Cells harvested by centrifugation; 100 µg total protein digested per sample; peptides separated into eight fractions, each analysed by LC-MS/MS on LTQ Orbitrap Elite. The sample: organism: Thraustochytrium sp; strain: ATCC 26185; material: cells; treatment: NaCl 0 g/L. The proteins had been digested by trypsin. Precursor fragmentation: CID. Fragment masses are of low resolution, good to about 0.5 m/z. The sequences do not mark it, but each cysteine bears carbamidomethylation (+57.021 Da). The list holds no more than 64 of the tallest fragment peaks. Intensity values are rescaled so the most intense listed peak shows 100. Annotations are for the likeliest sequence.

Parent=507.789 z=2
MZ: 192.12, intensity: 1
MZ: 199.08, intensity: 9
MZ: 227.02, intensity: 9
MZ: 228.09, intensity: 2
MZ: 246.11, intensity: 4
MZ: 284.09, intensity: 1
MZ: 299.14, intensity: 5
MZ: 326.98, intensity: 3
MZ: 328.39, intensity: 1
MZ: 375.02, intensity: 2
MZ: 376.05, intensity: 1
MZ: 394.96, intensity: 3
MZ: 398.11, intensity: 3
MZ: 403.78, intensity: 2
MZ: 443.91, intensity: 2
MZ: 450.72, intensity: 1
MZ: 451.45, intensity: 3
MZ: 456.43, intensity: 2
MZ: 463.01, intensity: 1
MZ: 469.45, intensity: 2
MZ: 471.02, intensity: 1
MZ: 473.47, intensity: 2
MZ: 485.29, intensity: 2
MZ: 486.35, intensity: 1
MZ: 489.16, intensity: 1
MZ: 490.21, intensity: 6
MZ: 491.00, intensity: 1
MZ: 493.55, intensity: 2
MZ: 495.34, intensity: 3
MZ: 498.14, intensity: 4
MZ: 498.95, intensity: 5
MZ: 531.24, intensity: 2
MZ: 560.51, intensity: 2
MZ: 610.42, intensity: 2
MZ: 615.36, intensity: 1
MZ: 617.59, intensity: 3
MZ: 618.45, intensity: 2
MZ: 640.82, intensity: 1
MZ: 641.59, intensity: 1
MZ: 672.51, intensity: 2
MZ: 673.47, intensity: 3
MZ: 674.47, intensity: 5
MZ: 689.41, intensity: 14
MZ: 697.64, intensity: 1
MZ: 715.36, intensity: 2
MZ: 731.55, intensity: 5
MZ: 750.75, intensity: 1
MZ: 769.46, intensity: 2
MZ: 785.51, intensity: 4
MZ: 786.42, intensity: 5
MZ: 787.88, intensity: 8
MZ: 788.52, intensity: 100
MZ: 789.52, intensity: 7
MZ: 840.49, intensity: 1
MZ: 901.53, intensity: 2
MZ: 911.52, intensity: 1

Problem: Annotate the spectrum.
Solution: [(246.11, "y2 +AR"), (473.47, "y4 +NI"), (674.47, "y7 +GGS"), (731.55, "y8 +G"), (788.52, "y9 +G"), (394.96, "y9^2"), (901.53, "y10 +I"), (451.45, "y10^2"), (227.02, "b2 +II"), (398.11, "b5 +GGG"), (769.46, "b9"), (199.08, "a2"), (498.95, "precursor-H2O^2"), (789.52, "y9 13C")]

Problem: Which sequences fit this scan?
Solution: IIGGGGSNIAR
Match probability: 99%

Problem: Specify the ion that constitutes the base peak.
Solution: The peak at m/z 788.52 belongs to y9, i.e. the last 9 residues (GGGGSNIAR), charge 1+.

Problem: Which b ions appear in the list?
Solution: b2, b5 and b9.